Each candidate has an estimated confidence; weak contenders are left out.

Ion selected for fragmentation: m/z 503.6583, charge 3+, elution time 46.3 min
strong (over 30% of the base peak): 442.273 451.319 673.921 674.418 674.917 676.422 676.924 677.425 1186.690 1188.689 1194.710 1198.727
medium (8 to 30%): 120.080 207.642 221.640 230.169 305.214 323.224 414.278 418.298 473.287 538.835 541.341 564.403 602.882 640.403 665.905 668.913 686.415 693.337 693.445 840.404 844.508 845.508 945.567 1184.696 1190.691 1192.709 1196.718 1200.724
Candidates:
  [TMTpro]-LREIELK[TMTpro] (0.60)
  [TMTpro]-IREIELK[TMTpro] (0.30)
Fragment annotation (top candidate):
y(3)-NH3	676.42
y(1)	451.32
b(3)-NH3	686.42
y(2)	564.40
intact tag	305.21
b(5)	945.57
b(5)++	473.29
y(3)	693.45
b(1)	418.30

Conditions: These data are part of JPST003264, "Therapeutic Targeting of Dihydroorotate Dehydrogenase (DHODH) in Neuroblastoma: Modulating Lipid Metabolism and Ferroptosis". Sample source (organism): Homo sapiens. Sample conditions: strain: SK-N-BE(2)C; material: cells; medium: DMEM with 10% fetal bovine serum; mixed conditions: Regorafenib vs DMSO vehicle, DHODH shRNA knockdown vs LacZ control; fraction: fraction 7. Enzyme used for proteolysis: trypsin. Measured on Orbitrap Fusion Lumos (HCD).